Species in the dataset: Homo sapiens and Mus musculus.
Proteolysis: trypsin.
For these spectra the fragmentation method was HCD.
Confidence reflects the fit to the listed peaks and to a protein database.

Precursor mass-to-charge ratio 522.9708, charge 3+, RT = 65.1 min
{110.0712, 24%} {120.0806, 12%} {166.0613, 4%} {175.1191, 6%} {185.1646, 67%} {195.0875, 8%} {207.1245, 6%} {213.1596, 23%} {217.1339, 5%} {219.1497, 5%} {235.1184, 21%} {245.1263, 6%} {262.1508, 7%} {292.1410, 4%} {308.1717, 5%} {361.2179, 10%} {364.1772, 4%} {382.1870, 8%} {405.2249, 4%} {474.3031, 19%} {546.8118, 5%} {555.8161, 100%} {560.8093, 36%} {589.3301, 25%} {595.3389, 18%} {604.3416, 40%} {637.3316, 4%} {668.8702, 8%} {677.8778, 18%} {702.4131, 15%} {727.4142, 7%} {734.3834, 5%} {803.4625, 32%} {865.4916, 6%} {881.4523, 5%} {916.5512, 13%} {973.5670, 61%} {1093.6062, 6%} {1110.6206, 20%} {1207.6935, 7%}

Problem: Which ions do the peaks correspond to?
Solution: 175.12: y1, 262.15: y2, 361.22: y3, 474.30: y4, 589.33: y5, 702.41: y6, 803.46: y7, 916.55: y8, 973.57: y9, 1110.62: y10, 555.82: y10++, 604.34: y11++, 677.88: y12++, 727.41: y13++, 213.16: b2, 865.49: b8, 1093.61: b10, 245.13: y2-NH3, 546.81: y10-H2O++, 595.34: y11-H2O++, 668.87: y12-H2O++, 185.16: a2, 195.09: int. HG, 207.12: int. PH-CO, 235.12: int. PH, 292.14: int. PHG, 308.17: int. HGI, 382.19: int. FPH, 405.22: int. PHGI, 110.07: immonium H, 120.08: immonium F

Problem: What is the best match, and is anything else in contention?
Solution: IVFPHGITLDLVSR
Probability: 0.99

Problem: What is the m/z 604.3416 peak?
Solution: Ion: y11++. m/z: 604.3416. Corresponds to the last 11 residues (PHGITLDLVSR), charge 2+.

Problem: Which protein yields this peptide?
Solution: Prolow-density lipoprotein receptor-related protein 1 (LRP1, Q07954, Homo sapiens), residues 366 to 379; number of other genes with the same peptide: 1.